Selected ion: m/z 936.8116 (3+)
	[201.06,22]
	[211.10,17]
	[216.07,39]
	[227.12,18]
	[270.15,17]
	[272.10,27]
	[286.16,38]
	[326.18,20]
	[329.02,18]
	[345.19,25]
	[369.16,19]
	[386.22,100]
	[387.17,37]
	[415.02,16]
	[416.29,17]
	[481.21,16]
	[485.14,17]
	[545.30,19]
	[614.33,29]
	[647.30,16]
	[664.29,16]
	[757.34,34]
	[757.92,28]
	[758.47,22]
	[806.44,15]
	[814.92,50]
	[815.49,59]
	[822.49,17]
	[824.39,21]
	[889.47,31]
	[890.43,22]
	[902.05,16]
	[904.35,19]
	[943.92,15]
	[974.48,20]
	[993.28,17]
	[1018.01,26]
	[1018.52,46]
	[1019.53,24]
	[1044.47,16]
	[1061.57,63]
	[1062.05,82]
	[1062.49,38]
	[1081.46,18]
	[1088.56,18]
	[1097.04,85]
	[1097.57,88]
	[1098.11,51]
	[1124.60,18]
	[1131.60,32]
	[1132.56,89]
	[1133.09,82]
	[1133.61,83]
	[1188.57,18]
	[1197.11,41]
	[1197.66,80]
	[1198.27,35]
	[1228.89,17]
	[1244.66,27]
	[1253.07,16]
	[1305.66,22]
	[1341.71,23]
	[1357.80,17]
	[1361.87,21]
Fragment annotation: 272.10 (y2) | 386.22 (y3) | 614.33 (y5) | 889.47 (y7) | 1018.52 (y8) | 1131.60 (y9) | 1244.66 (y10) | 1357.80 (y11) | 757.92 (y12(2+)) | 814.92 (y13(2+)) | 974.48 (y16(2+)) | 1018.01 (y17(2+)) | 1062.05 (y18(2+)) | 1097.04 (y19(2+)) | 1132.56 (y20(2+)) | 1197.11 (y21(2+)) | 201.06 (b2) | 416.29 (b4) | 545.30 (b5) | 369.16 (y3-17) | 270.15 (b3-18) | 387.17 (y3 13C) | 890.43 (y7 13C) | 1019.53 (y8 13C)
Peptide candidates: {"LSSQEAASSFGDDRLLIEKFIDNPR": 0.99}
Modifications: none; Molecular formula: C122H194N34O42; Monoisotopic mass: 2807.4090 Da; Explained intensity: 43%; Bonds covered: 17 of 24; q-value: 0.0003; From protein: Propionyl-CoA carboxylase alpha chain, mitochondrial (PCCA, P05165); Protein positions: 244-268; Protein's organism: Homo sapiens; Order not fixed by the main ion series: L1-S2, S3-Q4, F10-D12, K19-F20, I21-D22, P24-R25

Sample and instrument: The sample material stems from Homo sapiens. Proximity labeling with split TurboID in HEK293A cells co-transfected with NTD-RRP1B and CTD-PP1g, labeled with biotin for 4 h, to identify proteins near the RRP1B–PP1γ complex. Biotinylated proteins were affinity-purified and either digested on-bead or separated by SDS-PAGE. Conditions of this sample: strain: HEK293A; material: cells; genotype: co-transfected NTD-RRP1B and CTD-PP1g split TurboID; treatment: biotin labeling; time: 4 h biotin labeling; extract: streptavidin affinity purification, on-bead digestion. Cleavage enzyme: trypsin. Instrument: LTQ Orbitrap; fragmentation: HCD. Fragments were measured at unit resolution, so match them within 0.5 m/z.